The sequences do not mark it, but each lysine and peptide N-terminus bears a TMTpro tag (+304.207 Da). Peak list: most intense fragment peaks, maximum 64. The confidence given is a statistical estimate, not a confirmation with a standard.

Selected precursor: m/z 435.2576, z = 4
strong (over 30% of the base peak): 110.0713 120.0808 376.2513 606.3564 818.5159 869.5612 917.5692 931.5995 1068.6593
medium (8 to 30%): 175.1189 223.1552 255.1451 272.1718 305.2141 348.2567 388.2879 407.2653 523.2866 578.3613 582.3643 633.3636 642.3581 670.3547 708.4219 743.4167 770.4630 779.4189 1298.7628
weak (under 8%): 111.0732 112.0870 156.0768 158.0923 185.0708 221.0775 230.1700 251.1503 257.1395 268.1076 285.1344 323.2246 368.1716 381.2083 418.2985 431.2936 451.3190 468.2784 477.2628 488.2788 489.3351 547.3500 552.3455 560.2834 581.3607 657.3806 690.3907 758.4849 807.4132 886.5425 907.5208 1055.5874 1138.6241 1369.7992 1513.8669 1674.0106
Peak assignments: {"175.1189": "y1", "272.1718": "y2", "818.5159": "y4", "931.5995": "y5", "1068.6593": "y6", "376.2513": "b1", "523.2866": "b2", "670.3547": "b3", "807.4132": "b4", "158.0923": "y1-NH3", "255.1451": "y2-NH3", "1298.7628": "y8-CH4SO", "606.3564": "b3-CH4SO", "743.4167": "b4-CH4SO", "348.2567": "a1", "642.3581": "a3", "779.4189": "a4", "223.1552": "int. HI-CO", "251.1503": "int. HI", "257.1395": "int. FH-CO", "285.1344": "int. FH", "547.3500": "int. NK", "110.0713": "imm(H)", "112.0870": "imm(R-NH3)", "120.0808": "imm(F)", "305.2141": "whole tag", "111.0732": "imm(H) isotope"}
Peptide: AM(ox)FHINKPR - 99%
Calculated monoisotopic mass: 1737.0005 Da
Precursor error: +0.4 ppm
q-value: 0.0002
Protein match: Fetuin-B (Fetub, Q9QXC1)
Protein positions: 122-130
Protein's organism: Mus musculus
Observed mass: 1737.001 Da
Order not fixed by the main ion series: N6-K7

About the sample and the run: Sample from Mus musculus. Proteins were cut into peptides with trypsin. The peptides were measured on Orbitrap Fusion Lumos.